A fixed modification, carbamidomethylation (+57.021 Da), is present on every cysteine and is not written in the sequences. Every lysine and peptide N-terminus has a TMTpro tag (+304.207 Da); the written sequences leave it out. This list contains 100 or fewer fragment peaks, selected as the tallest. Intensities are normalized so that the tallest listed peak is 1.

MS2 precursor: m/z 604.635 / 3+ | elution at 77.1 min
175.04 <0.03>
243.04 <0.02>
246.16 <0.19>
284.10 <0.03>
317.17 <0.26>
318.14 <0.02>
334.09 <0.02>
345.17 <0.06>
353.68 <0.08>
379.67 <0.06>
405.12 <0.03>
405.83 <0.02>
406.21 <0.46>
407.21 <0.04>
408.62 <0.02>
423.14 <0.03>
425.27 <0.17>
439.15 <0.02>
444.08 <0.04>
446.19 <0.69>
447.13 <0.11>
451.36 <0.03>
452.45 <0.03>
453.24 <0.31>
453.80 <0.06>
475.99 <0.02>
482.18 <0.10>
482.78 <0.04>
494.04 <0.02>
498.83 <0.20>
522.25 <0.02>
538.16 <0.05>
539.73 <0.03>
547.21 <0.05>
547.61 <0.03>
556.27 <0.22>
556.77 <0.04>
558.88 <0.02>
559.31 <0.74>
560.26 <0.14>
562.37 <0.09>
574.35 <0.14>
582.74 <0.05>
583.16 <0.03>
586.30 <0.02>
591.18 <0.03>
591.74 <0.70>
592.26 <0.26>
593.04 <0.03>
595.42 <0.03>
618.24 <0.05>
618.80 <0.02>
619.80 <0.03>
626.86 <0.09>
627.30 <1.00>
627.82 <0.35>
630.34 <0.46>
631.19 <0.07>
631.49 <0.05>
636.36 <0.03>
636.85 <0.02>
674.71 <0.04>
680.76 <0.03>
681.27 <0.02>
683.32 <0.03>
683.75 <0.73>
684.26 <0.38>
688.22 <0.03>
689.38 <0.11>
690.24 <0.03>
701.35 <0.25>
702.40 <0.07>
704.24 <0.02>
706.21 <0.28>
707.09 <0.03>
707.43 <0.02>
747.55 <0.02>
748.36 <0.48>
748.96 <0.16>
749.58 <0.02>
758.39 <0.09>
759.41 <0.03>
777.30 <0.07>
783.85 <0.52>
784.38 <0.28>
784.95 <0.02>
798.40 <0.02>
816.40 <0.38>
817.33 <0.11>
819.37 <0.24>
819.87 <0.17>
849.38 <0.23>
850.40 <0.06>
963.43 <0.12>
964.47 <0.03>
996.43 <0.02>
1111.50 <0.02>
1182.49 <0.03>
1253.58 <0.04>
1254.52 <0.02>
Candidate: TPADCFDAALEAAR, 65%; alternatively TPADCFDAAIEAAR, 30%
The I/L forms fit the peaks equally well.
Interpreted peaks for the leading candidate: 175.04 -> y1; 246.16 -> y2; 317.17 -> y3; 406.21 -> b1; 407.21 -> b1 isotope; 425.27 -> b5^2+; 446.19 -> y4; 447.13 -> y4 isotope; 482.18 -> y9^2+; 498.83 -> b6^2+; 556.27 -> b7^2+ or b3-H2O; 559.31 -> y5; 560.26 -> y5 isotope; 562.37 -> y10^2+; 574.35 -> b3; 591.74 -> b8^2+; 619.80 -> y11^2+; 627.30 -> b9^2+; 630.34 -> y6; 631.19 -> y6 isotope; 683.75 -> b10^2+; 689.38 -> b4; 690.24 -> b4 isotope; 701.35 -> y7; 702.40 -> y7 isotope; 748.36 -> b11^2+; 783.85 -> b12^2+; 798.40 -> y8-H2O; 816.40 -> y8; 817.33 -> y8 isotope; 819.37 -> b13^2+; 849.38 -> b5; 850.40 -> b5 isotope; 963.43 -> y9; 964.47 -> y9 isotope; 996.43 -> b6; 1111.50 -> b7; 1182.49 -> b8; 1253.58 -> b9; 1254.52 -> b9 isotope

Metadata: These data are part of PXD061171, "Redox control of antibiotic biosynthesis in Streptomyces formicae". Source organism: Streptomyces formicae. The sample: material: whole-cell biomass; medium: SFM agar; time: 5 days growth. Peptides were produced with trypsin as the protease. MS instrument: Orbitrap Eclipse | fragmentation: CID. MS2 resolution: low (0.5 m/z tolerance).